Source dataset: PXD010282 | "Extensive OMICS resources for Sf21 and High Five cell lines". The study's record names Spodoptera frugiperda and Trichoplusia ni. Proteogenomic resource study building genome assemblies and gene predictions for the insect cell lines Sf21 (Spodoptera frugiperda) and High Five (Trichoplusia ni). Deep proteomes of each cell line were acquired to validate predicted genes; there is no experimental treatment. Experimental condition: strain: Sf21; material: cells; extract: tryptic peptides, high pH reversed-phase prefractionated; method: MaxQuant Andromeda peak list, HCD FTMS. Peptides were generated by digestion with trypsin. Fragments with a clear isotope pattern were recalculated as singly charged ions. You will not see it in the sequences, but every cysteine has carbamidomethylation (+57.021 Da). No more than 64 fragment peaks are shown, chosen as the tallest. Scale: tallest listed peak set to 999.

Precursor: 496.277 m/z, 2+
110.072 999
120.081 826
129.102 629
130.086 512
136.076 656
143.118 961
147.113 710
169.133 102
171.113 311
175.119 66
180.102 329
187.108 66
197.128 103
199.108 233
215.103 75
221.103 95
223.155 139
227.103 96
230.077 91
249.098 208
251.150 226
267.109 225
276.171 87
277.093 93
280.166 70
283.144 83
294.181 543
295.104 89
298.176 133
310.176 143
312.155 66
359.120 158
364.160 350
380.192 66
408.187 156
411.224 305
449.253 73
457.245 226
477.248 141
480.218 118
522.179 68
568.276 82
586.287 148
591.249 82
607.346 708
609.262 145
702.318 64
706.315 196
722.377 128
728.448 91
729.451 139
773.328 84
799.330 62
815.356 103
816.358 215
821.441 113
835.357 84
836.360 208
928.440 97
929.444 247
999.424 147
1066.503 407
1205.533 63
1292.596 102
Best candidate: GLVDPVTYK (very high, 99%)
PTMs: none; Chemical formula: C46H74N10O14; Matched intensity: 38%; Bond coverage: 6 of 8; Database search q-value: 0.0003; Order taken from the database: G1-L2, P5-V6
Annotated peaks: 143.118 is a2, 147.113 is y1, 607.346 is y5, 136.076 is immonium Y, 129.102 is y1-H2O, 130.086 is y1-NH3, 171.113 is b2, 411.224 is y3, 310.176 is y2, 298.176 is internal-PVT, 722.377 is y6, 821.441 is y7, 280.166 is internal-PVT-H2O, 312.155 is internal-VDP